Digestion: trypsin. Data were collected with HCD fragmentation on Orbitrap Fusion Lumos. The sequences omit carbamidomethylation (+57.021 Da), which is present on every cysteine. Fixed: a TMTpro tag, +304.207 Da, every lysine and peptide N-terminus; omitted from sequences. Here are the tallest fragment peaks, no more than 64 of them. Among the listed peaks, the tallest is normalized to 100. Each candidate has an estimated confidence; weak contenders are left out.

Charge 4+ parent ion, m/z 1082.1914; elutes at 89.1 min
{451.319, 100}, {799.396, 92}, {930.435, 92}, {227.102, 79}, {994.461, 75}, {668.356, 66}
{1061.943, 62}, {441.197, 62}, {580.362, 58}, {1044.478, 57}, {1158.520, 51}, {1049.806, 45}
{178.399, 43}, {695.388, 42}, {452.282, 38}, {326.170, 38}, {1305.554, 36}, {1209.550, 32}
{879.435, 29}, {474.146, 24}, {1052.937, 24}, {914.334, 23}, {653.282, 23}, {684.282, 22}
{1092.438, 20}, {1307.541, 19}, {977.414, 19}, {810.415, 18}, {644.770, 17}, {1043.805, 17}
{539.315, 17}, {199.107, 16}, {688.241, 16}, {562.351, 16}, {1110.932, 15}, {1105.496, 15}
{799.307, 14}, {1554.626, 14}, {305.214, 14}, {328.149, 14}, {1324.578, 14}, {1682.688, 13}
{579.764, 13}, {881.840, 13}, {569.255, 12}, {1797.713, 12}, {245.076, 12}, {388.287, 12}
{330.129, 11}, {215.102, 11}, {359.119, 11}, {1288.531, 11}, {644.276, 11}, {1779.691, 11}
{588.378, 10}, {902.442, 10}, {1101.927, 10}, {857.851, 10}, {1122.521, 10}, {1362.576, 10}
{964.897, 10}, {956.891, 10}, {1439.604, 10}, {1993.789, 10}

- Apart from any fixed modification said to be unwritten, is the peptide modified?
  Yes, the peptide is modified: oxidation on M8 and phosphorylation on S29.

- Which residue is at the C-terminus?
  Lysine [K].

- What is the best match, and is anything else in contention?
  FSEMMNNM[Oxidation]GGDEDVDLPEVDGADDDSQDS[Phospho]DDEK
Chance of being right: 0.99

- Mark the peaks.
  internal PE-CO at 199.107, internal DV at 215.102, internal PE at 227.102, internal DE at 245.076, cleaved tag at 305.214, internal DLP at 326.170, internal DVD at 330.129, internal GGDE at 359.119, internal PEVD at 441.197, y1 at 451.319, b1 at 452.282, b2 at 539.315, y2-H2O at 562.351, internal PEVDGA at 569.255, y2 at 580.362, b3 at 668.356, y3 at 695.388, b4 at 799.396, y4 at 810.415, y5-H3PO4 at 879.435, y13-H2O^2 at 881.840, a5 at 902.442, b5 at 930.435, y5 at 977.414, y6-H3PO4 at 994.461, b6 at 1044.478, y17-H3PO4^2 at 1061.943, y6 at 1092.438, y17-H2O^2 at 1101.927, y17^2 at 1110.932, y7-H3PO4 at 1122.521, b7 at 1158.520, y8-H3PO4 at 1209.550, b8-NH3 at 1288.531, b8 at 1305.554, y8 at 1307.541, y9-H3PO4 at 1324.578, b9 at 1362.576, y10-H3PO4 at 1439.604, y11-H3PO4 at 1554.626, y13-H3PO4 at 1682.688, y14-H3PO4 at 1797.713

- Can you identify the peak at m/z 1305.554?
  Assignment for m/z 1305.554: b8, i.e. the first 8 residues (FSEMMNNM), charge 1+.

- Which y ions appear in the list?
  y1, y2, y3, y4, y5, y6, y8 and y17.

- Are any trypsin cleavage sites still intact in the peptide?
  It has none.